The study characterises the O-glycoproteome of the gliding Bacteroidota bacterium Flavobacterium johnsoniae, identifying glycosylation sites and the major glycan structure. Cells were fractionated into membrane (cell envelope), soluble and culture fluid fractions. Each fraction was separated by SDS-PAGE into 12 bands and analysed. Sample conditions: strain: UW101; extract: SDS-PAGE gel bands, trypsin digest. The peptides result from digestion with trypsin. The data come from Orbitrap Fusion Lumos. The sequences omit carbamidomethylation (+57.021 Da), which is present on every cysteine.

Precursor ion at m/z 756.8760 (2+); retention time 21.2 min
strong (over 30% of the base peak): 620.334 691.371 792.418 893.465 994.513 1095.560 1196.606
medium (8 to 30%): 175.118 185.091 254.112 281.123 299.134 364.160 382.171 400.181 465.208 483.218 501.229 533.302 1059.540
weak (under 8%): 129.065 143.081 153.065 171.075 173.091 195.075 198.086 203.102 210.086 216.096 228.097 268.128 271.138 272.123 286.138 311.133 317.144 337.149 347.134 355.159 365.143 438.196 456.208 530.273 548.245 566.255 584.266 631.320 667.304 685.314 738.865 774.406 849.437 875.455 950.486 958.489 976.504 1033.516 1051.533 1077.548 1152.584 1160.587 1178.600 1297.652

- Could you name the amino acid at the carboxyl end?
  That is arginine (R).

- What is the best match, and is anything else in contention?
  AGSTTTTTTASGTTVR, 99%

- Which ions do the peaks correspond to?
  129.065	b2+
173.091	internal-TA
175.118	y1+
185.091	internal-TT-H2O
198.086	b3-H2O+
203.102	internal-TT
216.096	b3+
299.134	b4-H2O+
317.144	b4+
400.181	b5-H2O+
501.229	b6-H2O+
533.302	y5+
620.334	y6+
691.371	y7+
774.406	y8-H2O+
792.418	y8+
875.455	y9-H2O+
893.465	y9+
976.504	y10-H2O+
994.513	y10+
1077.548	y11-H2O+
1095.560	y11+
1178.600	y12-H2O+
1196.606	y12+
1297.652	y13+